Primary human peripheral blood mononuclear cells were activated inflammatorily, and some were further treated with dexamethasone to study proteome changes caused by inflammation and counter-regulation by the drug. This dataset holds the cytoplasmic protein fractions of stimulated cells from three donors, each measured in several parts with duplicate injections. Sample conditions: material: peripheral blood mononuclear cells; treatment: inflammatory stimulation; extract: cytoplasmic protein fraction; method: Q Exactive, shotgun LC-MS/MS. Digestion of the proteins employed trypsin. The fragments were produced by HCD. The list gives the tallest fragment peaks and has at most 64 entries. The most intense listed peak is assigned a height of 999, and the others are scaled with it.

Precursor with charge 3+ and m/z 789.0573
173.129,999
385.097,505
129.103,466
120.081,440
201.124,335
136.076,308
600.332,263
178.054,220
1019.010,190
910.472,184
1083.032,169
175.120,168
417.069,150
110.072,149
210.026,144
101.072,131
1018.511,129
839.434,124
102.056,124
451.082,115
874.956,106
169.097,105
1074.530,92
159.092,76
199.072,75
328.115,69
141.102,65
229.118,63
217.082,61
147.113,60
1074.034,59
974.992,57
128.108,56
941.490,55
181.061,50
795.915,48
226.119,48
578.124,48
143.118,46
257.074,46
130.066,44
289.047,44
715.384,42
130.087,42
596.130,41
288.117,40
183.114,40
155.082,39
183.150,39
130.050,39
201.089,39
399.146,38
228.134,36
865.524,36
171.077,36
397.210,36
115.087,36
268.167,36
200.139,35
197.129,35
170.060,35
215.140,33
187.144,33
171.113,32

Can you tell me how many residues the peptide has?
A total of 20 residues.

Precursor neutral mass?
It comes to 2364.150 Da, via (m/z − 1.00728) × 3.

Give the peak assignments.
101.072 (imm(Q)), 102.056 (imm(E)), 136.076 (imm(Y)), 173.129 (a2), 175.120 (y1), 183.114 (b2-H2O), 187.144 (int IT-CO), 197.129 (int IT-H2O), 199.072 (int ES-H2O), 201.089 (int EA), 201.124 (b2), 215.140 (int IT), 217.082 (int ES), 229.118 (int VE), 288.117 (int SEA), 600.332 (y9++), 715.384 (y5), 795.915 (y12++), 839.434 (y13++), 874.956 (y14++), 910.472 (y15++), 941.490 (y7-NH3), 974.992 (y16++), 1018.511 (y17++), 1019.010 (y17++ isotope), 1074.034 (y18-H2O++), 1074.530 (y18-H2O++ isotope), 1083.032 (y18++)

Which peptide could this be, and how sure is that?
TVESEAASYLDQISRYYITR
Confidence: 99%
Next best: none found

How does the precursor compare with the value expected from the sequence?
Theory gives m/z 789.0605; the error is then -4.1 ppm.

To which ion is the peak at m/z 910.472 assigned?
m/z 910.472 represents y15++, namely the last 15 residues (AASYLDQISRYYITR), charge 2+.